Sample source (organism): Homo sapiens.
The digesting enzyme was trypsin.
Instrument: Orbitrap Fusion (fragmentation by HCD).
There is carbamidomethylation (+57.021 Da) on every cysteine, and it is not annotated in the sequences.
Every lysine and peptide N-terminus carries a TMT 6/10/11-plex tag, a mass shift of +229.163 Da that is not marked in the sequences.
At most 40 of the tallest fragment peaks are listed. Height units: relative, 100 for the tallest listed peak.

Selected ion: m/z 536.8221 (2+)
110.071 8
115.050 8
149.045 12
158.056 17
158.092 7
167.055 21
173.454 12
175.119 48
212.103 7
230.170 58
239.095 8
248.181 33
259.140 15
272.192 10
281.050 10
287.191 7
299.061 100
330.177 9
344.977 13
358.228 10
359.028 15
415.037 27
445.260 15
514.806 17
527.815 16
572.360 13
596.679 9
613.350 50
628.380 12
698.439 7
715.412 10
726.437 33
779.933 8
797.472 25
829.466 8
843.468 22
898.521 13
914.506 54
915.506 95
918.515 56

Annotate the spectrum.
y1 = 175.119 | y6 = 628.380 | y7 = 715.412 | b1 = 287.191 | b2 = 358.228 | b3 = 445.260 | b5 = 613.350 | b6 = 726.437 | b7 = 797.472 | b8 = 898.521 | y1-17 = 158.092 | y2-17 = 259.140 | y3-17 = 330.177 | a6 = 698.439 | precursor-18^2 = 527.815 | intact tag = 230.170

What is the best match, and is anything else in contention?
1) GASPALATR, very strong

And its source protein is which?
Maestro heat-like repeat-containing protein family member 1 (MROH1, Q8NDA8), residues 1250 to 1258.

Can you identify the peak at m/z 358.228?
m/z: 358.228 | Ion: b2 | Description: the first 2 residues (GA), charge 1+

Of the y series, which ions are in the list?
y1, y6 and y7.